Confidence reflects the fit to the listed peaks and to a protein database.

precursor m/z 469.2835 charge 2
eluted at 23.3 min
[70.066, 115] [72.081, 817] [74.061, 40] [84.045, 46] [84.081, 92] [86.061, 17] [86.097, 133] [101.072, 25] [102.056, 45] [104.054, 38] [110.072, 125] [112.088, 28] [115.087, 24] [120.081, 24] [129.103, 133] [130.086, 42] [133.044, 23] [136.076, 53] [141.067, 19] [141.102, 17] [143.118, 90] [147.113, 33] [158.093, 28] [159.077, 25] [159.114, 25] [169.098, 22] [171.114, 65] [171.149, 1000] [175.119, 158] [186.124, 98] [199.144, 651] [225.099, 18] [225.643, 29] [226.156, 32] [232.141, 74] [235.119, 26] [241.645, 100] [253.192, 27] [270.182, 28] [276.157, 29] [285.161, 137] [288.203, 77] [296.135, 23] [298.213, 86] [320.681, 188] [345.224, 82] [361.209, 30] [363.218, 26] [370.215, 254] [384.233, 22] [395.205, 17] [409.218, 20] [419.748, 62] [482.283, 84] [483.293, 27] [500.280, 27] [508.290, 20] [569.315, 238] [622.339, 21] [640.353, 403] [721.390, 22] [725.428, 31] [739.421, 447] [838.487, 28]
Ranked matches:
1. VVVASHLGR	0.99
Modified residues: none; Calculated mass: 936.5505 Da; Matched intensity: 81%; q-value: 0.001; Taxon: Streptomyces peucetius; Neutral mass: 936.552 Da
Matched peaks: 72.08 immonium V; 86.10 immonium L/I; 110.07 immonium H; 112.09 immonium R-NH3; 141.07 AS-H2O internal; 143.12 VA-CO internal; 158.09 y(1)-NH3; 159.08 AS internal; 171.11 VA internal; 171.15 a(2); 175.12 y(1); 199.14 b(2); 225.10 SH internal; 232.14 y(2); 241.65 y(4)++; 270.18 VVA internal; 276.16 y(5)-H2O++; 285.16 y(5)++; 296.14 ASH internal; 298.21 b(3); 320.68 y(6)++; 345.22 y(3); 361.21 y(7)-H2O++; 370.22 y(7)++; 395.21 VASH internal; 409.22 ASHL internal; 419.75 y(8)++; 482.28 y(4); 569.32 y(5); 622.34 y(6)-H2O; 640.35 y(6); 739.42 y(7); 838.49 y(8)

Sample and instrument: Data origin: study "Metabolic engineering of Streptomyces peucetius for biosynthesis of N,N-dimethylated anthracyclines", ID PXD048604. The sample comes from Streptomyces peucetius subsp. caesius. Digestion: trypsin. Spectra from Q Exactive HF, fragmentation method HCD.